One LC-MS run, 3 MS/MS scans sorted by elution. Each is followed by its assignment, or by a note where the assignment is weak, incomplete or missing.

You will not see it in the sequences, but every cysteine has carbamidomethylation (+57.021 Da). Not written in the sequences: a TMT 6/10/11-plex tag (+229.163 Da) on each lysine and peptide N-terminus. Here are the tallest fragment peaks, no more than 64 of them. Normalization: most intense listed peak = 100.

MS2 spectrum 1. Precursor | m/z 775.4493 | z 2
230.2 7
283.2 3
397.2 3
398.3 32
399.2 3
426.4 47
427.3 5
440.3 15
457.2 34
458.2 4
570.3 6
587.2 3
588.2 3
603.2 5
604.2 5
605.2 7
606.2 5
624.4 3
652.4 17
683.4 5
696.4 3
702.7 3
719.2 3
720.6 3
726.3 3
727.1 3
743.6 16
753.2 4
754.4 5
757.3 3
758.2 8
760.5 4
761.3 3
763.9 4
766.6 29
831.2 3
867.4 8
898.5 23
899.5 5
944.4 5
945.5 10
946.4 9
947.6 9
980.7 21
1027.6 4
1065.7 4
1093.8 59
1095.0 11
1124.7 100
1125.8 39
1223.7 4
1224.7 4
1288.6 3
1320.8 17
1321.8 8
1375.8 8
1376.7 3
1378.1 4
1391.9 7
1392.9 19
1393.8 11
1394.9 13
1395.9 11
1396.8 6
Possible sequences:
1. PVPESQLLPGQR, probability 0.99
Modifications: only the fixed ones | Chemical formula: C66[13C]4H117N18[15N]O20 | Bond coverage: 8 of 11 | Neutral mass: 1548.884 Da | Order taken from the database: S5-Q6, P9-Q11
Peak annotations: 398.3 [a2]; 426.4 [b2]; 427.3 [b2 M+1]; 440.3 [y4-NH3]; 457.2 [y4]; 458.2 [y4 M+1]; 570.3 [y5]; 624.4 [a4]; 652.4 [b4]; 683.4 [y6]; 766.6 [prec-H2O^2+]; 867.4 [b6]; 898.5 [y8]; 899.5 [y8 M+1]; 980.7 [b7]; 1027.6 [y9]; 1065.7 [a8]; 1093.8 [b8]; 1095.0 [b8 M+1]; 1124.7 [y10]; 1125.8 [y10 M+1]; 1223.7 [y11]; 1375.8 [b11]; 1376.7 [b11 M+1]

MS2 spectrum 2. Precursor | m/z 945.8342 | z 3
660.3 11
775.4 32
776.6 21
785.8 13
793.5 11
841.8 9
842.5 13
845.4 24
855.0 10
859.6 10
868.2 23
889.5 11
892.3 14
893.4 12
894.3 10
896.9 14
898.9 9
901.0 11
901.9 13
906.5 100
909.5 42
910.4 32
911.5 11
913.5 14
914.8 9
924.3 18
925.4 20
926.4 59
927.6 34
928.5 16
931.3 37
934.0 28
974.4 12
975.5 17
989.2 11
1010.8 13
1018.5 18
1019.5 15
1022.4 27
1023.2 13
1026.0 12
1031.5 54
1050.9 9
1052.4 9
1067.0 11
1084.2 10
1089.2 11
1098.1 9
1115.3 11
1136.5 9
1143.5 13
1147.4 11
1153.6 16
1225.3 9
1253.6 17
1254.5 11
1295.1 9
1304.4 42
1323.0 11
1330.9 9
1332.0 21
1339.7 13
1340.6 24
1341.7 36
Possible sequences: no peptide assigned
Neutral mass: 2834.481 Da

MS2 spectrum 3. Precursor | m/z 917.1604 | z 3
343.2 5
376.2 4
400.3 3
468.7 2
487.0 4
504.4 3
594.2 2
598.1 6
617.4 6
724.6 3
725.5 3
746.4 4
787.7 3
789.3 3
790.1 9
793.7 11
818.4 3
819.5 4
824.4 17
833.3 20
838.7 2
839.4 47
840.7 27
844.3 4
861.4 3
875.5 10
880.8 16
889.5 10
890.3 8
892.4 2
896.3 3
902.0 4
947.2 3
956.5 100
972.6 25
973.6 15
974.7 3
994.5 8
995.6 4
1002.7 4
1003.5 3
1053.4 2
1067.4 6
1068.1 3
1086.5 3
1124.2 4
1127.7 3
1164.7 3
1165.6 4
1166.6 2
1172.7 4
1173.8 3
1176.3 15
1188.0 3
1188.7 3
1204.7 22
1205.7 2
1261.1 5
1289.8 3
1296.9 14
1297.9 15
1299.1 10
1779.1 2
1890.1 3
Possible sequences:
1. LGPGGLDPVEVYESLPEELQK, carrying a sodium ion in place of a proton (+21.982 Da) at an undetermined site, probability 0.90
Neutral mass: 2748.459 Da
Peak annotations: 343.2 [b1]; 376.2 [y1]; 400.3 [b2]; 504.4 [y2]; 617.4 [y3]; 746.4 [y4]; 789.3 [b13^2+]; 793.7 [y11^2+]; 824.4 [b14-H2O^2+ or b14-NH3^2+]; 833.3 [b14^2+]; 839.4 [b7]; 875.5 [y5]; 880.8 [b15-H2O^2+ or b15-NH3^2+]; 889.5 [b15^2+]; 972.6 [y6]; 973.6 [y6 M+1]; 1002.7 [b17^2+]; 1164.7 [b10]; 1172.7 [y8]; 1173.8 [y8 M+1]

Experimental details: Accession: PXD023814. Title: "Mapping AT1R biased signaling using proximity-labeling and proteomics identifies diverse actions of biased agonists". Species: Homo sapiens. The study maps proteins near the angiotensin II type 1 receptor (AT1R) after stimulation with six ligands of different bias (full agonist, partial agonist, G protein-biased and beta-arrestin-biased agonists) at 90 s, 10 min and 60 min, using APEX peroxidase proximity labeling in receptor-overexpressing cells. Biotinylated proteins were enriched and quantified by multiplexed TMT proteomics, with four independent experiments per time point. Sample conditions: material: cells (streptavidin-enriched proximity-labeled proteins); genotype: doxycycline-inducible AT1R-APEX overexpression; extract: biotin-streptavidin enrichment; method: TMT multiplexed labeling, Orbitrap. Digestion: trypsin. Fragment ions were generated by CID. Fragments were measured at unit resolution, so match them within 0.5 m/z.